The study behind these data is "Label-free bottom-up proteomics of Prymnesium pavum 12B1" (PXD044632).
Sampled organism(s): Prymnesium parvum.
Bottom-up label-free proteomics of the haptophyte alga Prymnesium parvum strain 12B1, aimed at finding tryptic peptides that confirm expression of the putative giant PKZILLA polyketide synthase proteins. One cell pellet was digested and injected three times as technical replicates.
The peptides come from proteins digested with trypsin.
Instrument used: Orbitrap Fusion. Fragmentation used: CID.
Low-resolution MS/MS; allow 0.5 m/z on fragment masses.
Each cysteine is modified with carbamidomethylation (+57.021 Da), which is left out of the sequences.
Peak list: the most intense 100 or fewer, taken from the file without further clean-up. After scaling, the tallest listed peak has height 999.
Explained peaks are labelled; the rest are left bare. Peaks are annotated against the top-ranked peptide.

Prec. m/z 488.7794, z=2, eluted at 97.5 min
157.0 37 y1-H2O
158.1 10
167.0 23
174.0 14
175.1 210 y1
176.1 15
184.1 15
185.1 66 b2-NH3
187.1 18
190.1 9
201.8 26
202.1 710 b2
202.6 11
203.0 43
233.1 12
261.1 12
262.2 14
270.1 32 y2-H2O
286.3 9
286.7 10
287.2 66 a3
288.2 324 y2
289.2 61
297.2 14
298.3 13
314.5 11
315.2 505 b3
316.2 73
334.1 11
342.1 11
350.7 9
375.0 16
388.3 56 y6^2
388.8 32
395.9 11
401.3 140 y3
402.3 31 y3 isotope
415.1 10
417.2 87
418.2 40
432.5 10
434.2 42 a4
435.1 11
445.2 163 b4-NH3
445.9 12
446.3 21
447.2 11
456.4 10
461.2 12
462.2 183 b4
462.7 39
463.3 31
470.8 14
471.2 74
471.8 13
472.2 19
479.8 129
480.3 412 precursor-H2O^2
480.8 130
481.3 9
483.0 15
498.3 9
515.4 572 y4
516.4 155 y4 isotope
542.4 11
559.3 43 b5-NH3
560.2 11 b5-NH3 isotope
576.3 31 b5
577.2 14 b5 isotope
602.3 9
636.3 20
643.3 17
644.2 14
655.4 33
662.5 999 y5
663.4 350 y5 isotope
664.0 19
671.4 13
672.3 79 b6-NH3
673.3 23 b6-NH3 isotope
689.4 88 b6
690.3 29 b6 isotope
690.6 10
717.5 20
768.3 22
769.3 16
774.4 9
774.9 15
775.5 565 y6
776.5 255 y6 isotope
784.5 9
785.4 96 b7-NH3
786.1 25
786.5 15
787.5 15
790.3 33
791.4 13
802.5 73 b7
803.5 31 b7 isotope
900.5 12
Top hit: SNLFNLLR
Certainty: near certain, 99%
Modified residues: none
Elemental formula: C44H73N13O12
Precursor mass error: -6.1 ppm
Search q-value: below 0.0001
From protein: Importin N-terminal domain-containing protein (AB1Y20_007671, A0AB34IY86)
Order not shown by the fragments: S1-N2